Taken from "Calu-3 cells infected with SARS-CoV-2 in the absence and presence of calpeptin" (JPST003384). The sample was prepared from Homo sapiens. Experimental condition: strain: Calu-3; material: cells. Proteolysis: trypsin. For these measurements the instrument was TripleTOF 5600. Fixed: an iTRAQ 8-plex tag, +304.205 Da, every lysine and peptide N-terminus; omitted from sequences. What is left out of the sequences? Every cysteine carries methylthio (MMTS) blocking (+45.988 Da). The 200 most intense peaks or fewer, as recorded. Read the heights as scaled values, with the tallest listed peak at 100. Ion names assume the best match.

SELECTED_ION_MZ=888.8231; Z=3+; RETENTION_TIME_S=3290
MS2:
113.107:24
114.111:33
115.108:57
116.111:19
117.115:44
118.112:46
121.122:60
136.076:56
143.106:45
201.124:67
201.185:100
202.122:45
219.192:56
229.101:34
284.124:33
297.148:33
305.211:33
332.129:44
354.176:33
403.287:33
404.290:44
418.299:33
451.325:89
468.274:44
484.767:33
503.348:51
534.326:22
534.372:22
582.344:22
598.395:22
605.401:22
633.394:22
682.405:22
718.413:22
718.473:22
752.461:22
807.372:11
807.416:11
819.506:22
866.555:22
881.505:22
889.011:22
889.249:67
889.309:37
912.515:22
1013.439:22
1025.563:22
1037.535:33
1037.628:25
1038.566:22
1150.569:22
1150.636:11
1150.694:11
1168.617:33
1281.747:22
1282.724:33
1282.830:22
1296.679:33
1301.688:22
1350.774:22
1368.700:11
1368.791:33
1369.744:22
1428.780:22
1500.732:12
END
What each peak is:
113.11 → reporter
114.11 → reporter
115.11 → reporter
116.11 → reporter
117.12 → reporter
118.11 → reporter
121.12 → reporter
136.08 → imm Y
305.21 → whole tag
332.13 → int. SPM[Oxidation]
451.33 → y1
503.35 → b2
752.46 → y4
881.51 → b5
1150.64 → b8-H2O
1281.75 → b9
1296.68 → y9
1350.77 → b10-H2O
1368.79 → b10
Best match: VVSQYSSLLSPM[Oxidation]SVNAVMK (fairly confident) or VVSQYSSLLSPMSVNAVM[Oxidation]K (doubtful)
Modifications: oxidation on M12
Formula: C103[13C]14H198N28[15N]2O35S2
Theoretical neutral mass: 2663.4488 Da
Mass error: -0.5 ppm
Backbone bonds with an ion: 6 of 18
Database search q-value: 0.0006
From protein: T-complex protein 1 subunit delta (CCT4, P50991)
Taxon: Homo sapiens
Order not shown by the fragments: V1-V2, S3-Y5, S6-L9, P11-N15, A16-M18